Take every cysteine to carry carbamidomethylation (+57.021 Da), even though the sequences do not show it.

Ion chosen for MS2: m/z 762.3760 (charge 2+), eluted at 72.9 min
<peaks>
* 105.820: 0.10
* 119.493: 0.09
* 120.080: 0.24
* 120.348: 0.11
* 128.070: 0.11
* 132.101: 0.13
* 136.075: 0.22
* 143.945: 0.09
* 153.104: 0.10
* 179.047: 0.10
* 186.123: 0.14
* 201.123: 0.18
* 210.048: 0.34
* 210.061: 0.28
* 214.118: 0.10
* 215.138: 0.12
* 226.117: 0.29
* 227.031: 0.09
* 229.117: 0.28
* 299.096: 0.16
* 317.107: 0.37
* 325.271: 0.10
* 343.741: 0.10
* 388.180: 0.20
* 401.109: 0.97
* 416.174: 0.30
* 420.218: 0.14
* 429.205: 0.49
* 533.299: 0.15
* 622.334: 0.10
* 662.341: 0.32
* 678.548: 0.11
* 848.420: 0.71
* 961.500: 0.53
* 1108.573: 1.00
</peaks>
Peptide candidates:
#1 DSNVFLWELSTGR, probability 0.99
Modified residues: none
Chemical formula: C68H102N18O22
Calculated monoisotopic mass: 1522.7416 Da
Mass error: -2.7 ppm
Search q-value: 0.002
Source protein: Cleavage stimulation factor 50 kDa subunit (LOC116308270, A0A6P8J4F6)
Fragment annotation: 420.22 -> y4, 533.30 -> y5, 662.34 -> y6, 848.42 -> y7, 961.50 -> y8, 1108.57 -> y9, 317.11 -> b3, 416.17 -> b4, 299.10 -> b3-H2O, 388.18 -> a4, 186.12 -> internal NV-CO, 201.12 -> internal LS, 214.12 -> internal NV, 120.08 -> Imm-F

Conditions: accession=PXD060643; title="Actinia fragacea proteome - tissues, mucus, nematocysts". This one is from Actinia fragacea. The sample: extract: SDT buffer protein extract, trypsin digest. The enzyme used for digestion was trypsin. Recorded with HCD fragmentation (instrument: Q Exactive HF).